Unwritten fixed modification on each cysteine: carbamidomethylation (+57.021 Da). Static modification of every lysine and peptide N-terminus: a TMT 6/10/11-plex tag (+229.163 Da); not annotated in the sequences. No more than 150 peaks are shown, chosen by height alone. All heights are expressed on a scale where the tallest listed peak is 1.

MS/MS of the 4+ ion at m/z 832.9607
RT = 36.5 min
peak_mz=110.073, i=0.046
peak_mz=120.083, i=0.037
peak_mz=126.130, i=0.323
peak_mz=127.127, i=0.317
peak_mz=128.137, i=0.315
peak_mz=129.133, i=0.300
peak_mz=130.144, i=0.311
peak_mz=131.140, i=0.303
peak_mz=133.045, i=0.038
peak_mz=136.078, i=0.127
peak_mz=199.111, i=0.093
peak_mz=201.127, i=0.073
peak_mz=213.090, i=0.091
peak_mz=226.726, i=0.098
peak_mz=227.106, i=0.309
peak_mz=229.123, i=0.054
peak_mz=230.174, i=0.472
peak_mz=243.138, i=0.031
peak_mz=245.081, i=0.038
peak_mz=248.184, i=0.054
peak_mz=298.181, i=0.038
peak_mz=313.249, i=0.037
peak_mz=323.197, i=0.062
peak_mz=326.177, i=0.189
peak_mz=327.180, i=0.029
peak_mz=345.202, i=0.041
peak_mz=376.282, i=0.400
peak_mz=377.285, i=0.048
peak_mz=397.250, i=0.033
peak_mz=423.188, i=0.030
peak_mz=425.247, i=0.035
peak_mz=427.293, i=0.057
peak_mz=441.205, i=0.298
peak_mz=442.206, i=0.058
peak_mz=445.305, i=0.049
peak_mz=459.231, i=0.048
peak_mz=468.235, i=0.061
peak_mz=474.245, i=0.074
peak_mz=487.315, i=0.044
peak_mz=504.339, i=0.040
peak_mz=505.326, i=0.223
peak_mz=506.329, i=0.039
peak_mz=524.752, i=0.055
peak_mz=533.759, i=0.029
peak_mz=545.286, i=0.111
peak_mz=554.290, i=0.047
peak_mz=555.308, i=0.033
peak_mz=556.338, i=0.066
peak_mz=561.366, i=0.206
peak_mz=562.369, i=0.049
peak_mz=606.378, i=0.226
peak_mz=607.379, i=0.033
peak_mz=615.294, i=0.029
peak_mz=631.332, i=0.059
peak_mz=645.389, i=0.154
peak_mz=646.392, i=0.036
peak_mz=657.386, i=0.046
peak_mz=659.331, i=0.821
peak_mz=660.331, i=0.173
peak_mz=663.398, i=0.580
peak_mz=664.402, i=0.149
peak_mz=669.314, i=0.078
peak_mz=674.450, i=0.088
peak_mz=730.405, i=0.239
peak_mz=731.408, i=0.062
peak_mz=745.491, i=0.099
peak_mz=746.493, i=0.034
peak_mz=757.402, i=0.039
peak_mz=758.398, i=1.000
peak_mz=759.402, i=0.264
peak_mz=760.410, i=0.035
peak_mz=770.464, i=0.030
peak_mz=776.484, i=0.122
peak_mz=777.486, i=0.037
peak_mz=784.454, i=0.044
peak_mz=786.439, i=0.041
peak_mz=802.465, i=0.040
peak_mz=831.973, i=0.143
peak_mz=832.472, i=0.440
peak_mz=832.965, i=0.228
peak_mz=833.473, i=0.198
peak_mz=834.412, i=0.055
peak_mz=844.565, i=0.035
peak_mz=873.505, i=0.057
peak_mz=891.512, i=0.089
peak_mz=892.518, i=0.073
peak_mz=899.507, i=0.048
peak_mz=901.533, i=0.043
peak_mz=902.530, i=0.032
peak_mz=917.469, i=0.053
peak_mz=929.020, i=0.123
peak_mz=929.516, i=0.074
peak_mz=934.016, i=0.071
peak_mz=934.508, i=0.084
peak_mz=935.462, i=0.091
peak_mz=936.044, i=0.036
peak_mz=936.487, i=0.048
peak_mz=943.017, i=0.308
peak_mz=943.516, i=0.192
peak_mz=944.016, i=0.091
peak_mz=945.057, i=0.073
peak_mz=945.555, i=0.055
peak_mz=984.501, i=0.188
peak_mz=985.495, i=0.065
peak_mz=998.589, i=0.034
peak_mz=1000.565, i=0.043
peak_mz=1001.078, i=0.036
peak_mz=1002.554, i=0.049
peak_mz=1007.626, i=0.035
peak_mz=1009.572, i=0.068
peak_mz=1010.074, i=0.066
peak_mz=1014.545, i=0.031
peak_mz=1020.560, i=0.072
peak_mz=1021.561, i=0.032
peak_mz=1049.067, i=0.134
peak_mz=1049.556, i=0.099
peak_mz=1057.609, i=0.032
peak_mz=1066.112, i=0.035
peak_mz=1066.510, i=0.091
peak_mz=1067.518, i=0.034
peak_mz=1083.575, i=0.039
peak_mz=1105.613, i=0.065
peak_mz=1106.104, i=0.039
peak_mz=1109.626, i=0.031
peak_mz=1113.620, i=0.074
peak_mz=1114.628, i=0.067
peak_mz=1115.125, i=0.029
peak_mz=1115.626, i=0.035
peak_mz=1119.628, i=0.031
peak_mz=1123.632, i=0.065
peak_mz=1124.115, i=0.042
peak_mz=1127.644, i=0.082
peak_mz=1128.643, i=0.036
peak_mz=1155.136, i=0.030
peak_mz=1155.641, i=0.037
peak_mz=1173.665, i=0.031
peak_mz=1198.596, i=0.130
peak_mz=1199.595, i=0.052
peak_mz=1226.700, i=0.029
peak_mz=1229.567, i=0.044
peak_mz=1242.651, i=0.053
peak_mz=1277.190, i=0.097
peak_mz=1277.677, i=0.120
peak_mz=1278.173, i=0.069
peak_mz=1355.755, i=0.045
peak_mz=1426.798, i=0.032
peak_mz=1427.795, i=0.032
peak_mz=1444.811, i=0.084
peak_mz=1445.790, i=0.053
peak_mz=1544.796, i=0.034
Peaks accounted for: 376.28 (y1+ +K) | 505.33 (y2+ +E) | 606.38 (y3+ +T) | 663.40 (y4+ +G) | 776.48 (y5+ +L) | 891.51 (y6+ +D) | 1020.56 (y7+ +E) | 1119.63 (y8+ +V) | 1444.81 (y11+ +PDL) | 901.53 (y12++ +K) | 945.06 (y13++ +S) | 1009.57 (y14++ +E) | 1066.11 (y15++ +L) | 1123.63 (y16++ +D) | 345.20 (b1+ +D) | 474.25 (b2+ +E) | 545.29 (b3+ +A) | 659.33 (b4+ +N) | 758.40 (b5+ +V) | 984.50 (b7+ +PE) | 1083.58 (b8+ +V) | 1198.60 (b9+ +D) | 943.02 (b13++) | 1049.07 (b15++ +PD) | 1105.61 (b16++ +L) | 1155.14 (b17++ +V) | 487.32 (y2-H2O+) | 645.39 (y4-H2O+) | 323.20 (y4-H2O++) | 873.51 (y6-H2O+) | 1002.55 (y7-H2O+) | 1426.80 (y11-H2O+) | 936.04 (y13-H2O++) | 1000.57 (y14-H2O++) | 1057.61 (y15-NH3++) | 934.02 (b13-H2O++) | 631.33 (a4+) | 730.41 (a5+) | 832.97 (precursor++++) | 199.11 (PE-CO internal) | 201.13 (EV-CO internal) | 213.09 (PD internal) | 227.11 (PE internal) | 229.12 (EV internal) | 243.14 (LE internal) | 245.08 (ED internal) | 326.18 (VPE internal) | 425.25 (VPEV internal) | 427.29 (SK-H2O internal) | 441.21 (PEVD internal) | 445.31 (SK internal) | 554.29 (PEVDL internal) | 657.39 (SKPD internal) | 669.31 (PDLVED internal) | 230.17 (intact tag) | 126.13 (tag reporter) | 127.13 (tag reporter) | 128.14 (tag reporter) | 129.13 (tag reporter) | 130.14 (tag reporter) | 131.14 (tag reporter) | 327.18 (VPE internal isotope) | 377.29 (y1+ isotope) | 442.21 (PEVD internal isotope) | 506.33 (y2+ isotope) | 607.38 (y3+ isotope) | 646.39 (y4-H2O+ isotope) | 660.33 (b4+ isotope) | 664.40 (y4+ isotope) | 731.41 (a5+ isotope) | 759.40 (b5+ isotope) | 760.41 (b5+ 2nd isotope) | 777.49 (y5+ isotope) | 892.52 (y6+ isotope) | 934.51 (b13-H2O++ isotope) | 943.52 (b13++ isotope) | 944.02 (b13++ 2nd isotope) | 945.56 (y13++ isotope) | 985.50 (b7+ isotope) | 1001.08 (y14-H2O++ isotope) | 1010.07 (y14++ isotope) | 1021.56 (y7+ isotope) | 1049.56 (b15++ isotope) | 1106.10 (b16++ isotope) | 1155.64 (b17++ isotope) | 1199.60 (b9+ isotope) | 1427.80 (y11-H2O+ isotope)
Likeliest peptide: DEANVPEVDLESKPDLVEDLGTEK (prob. 99%)
Mass error: +17.9 ppm | Explained intensity: 74% | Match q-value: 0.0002

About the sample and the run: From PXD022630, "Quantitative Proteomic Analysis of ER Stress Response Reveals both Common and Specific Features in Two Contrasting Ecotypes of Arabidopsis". The origin of the sample is Arabidopsis thaliana. Sample details: material: whole seedlings. Protease: trypsin. Fragment spectra were generated by HCD and measured on Q Exactive.